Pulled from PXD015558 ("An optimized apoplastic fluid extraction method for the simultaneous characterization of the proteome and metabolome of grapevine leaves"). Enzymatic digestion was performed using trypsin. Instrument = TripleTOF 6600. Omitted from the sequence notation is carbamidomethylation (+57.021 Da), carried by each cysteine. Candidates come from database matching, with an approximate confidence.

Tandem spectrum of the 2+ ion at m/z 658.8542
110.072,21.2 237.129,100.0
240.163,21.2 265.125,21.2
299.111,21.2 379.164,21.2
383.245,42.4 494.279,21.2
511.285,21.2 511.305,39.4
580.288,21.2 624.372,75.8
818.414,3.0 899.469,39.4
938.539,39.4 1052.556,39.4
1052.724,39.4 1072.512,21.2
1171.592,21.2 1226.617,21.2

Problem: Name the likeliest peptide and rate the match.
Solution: TYNSNLIQHVK (very high)

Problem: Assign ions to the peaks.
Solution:
mz,ion
110.072,immonium H
237.129,a2
265.125,b2
379.164,b3
383.245,y3
494.279,y4-NH3
511.305,y4
624.372,y5
938.539,y8
1052.556,y9

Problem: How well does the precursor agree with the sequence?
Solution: A theoretical m/z of 658.8515 puts the error at +4.1 ppm.